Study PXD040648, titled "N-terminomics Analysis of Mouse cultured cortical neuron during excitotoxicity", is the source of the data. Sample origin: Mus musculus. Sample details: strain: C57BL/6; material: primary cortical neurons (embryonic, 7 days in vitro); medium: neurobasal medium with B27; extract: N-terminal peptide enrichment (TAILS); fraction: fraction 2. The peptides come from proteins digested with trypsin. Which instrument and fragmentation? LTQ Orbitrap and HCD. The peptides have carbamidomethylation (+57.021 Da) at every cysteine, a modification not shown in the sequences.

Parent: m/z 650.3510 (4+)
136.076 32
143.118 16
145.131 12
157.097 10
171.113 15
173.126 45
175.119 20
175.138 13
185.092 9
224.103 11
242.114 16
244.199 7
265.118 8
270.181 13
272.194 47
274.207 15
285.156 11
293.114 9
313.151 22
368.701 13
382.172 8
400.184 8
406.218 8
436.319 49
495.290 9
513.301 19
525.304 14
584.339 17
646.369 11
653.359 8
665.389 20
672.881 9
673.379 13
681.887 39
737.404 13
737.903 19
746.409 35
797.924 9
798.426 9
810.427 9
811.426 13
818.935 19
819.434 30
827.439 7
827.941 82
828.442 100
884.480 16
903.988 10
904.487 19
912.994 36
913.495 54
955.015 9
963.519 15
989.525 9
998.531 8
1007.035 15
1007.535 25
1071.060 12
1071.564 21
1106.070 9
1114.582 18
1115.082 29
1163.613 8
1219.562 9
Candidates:
1. (me2+4)-AAVPSGASTGIYEALELRDNDK(me2+4)TR | fairly confident
Mods: a deuterated dimethyl label on the N-terminus and a deuterated dimethyl label on K22
Calculated monoisotopic mass: 2597.3901 Da
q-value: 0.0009
Order taken from the database: A1-A2, G6-A7, L15-E16, L17-D19, N20-D21, K22-T23
Peak assignments: 175.119 y1+ +R | 436.319 y3+ +K(me2+4)T | 665.389 y5+ +ND | 525.304 y8++ +LRD | 646.369 y10++ +LE | 681.887 y11++ +A | 746.409 y12++ +E | 827.941 y13++ +Y | 884.480 y14++ +I | 912.994 y15++ +G | 963.519 y16++ +T | 1007.035 y17++ +S | 1071.060 y19++ +GA | 1114.582 y20++ +S | 175.138 b2+ +(me2+4)-AA | 274.207 b3+ +V | 673.379 b8+ | 672.881 y11-H2O++ | 737.404 y12-H2O++ | 818.935 y13-H2O++ | 819.434 y13-NH3++ | 903.988 y15-H2O++ | 904.487 y15-NH3++ | 1106.070 y20-NH3++ | 143.118 internal AV-CO | 157.097 internal PS-CO | 171.113 internal AV | 185.092 internal PS | 224.103 internal PSG-H2O | 242.114 internal PSG | 265.118 internal YE-CO | 293.114 internal YE | 313.151 internal PSGA | 400.184 internal PSGAS | 136.076 imm Y | 737.903 y12-H2O++ isotope | 828.442 y13++ isotope | 913.495 y15++ isotope | 1007.535 y17++ isotope | 1071.564 y19++ isotope | 1115.082 y20++ isotope